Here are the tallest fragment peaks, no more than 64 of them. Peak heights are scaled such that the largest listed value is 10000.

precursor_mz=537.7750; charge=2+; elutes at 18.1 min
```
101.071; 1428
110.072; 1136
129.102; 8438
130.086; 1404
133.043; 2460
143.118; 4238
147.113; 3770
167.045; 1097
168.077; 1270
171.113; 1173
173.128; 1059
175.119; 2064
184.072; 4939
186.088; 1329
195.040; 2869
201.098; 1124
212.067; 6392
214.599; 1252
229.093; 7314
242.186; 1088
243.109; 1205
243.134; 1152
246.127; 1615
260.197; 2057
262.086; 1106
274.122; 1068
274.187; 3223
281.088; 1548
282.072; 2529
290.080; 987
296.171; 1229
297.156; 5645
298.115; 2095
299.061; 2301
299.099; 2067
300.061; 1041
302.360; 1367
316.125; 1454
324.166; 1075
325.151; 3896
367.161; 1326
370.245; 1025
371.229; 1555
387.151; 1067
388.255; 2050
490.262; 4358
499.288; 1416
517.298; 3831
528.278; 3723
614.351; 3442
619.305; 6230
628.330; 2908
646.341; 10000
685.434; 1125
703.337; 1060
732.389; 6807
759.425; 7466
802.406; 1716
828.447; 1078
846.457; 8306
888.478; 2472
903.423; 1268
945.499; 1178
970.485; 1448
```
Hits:
1) NNSLEEQLK (99%)
Mods: none | Backbone bonds with an ion: 7 of 8 | Source protein: D-alanine--D-alanine ligase (ddl, Q5ZSA7) | Cleavage: one end was not made by the enzyme
Peak identities:
```
101.071; 1428 [Q immonium]
110.072; 1136 [?]
129.102; 8438 [y1-H2O+]
130.086; 1404 [y1-NH3+]
133.043; 2460 [?]
143.118; 4238 [?]
147.113; 3770 [y1+]
167.045; 1097 [?]
168.077; 1270 [?]
171.113; 1173 [?]
173.128; 1059 [?]
175.119; 2064 [?]
184.072; 4939 [?]
186.088; 1329 [?]
195.040; 2869 [?]
201.098; 1124 [a2+]
212.067; 6392 [b2-NH3+]
214.599; 1252 [?]
229.093; 7314 [b2+]
242.186; 1088 [y2-H2O+]
243.109; 1205 [?]
243.134; 1152 [?]
246.127; 1615 [?]
260.197; 2057 [y2+]
262.086; 1106 [?]
274.122; 1068 [?]
274.187; 3223 [?]
281.088; 1548 [?]
282.072; 2529 [?]
290.080; 987 [?]
296.171; 1229 [?]
297.156; 5645 [?]
298.115; 2095 [b3-H2O+]
299.061; 2301 [?]
299.099; 2067 [b3-NH3+]
300.061; 1041 [?]
302.360; 1367 [?]
316.125; 1454 [b3+]
324.166; 1075 [?]
325.151; 3896 [?]
367.161; 1326 [?]
370.245; 1025 [y3-H2O+]
371.229; 1555 [y3-NH3+]
387.151; 1067 [int(EEQ)]
388.255; 2050 [y3+]
490.262; 4358 [?]
499.288; 1416 [y4-H2O+]
517.298; 3831 [y4+]
528.278; 3723 [?]
614.351; 3442 [?]
619.305; 6230 [?]
628.330; 2908 [y5-H2O+]
646.341; 10000 [y5+]
685.434; 1125 [?]
703.337; 1060 [?]
732.389; 6807 [?]
759.425; 7466 [y6+]
802.406; 1716 [?]
828.447; 1078 [y7-H2O+]
846.457; 8306 [y7+]
888.478; 2472 [?]
903.423; 1268 [?]
945.499; 1178 [?]
970.485; 1448 [?]
```

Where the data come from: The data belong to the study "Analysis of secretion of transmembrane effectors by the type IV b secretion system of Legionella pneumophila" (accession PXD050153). Sample origin: Legionella pneumophila. Protease: trypsin. The fragmentation method was HCD, and the measurements were made on Q Exactive.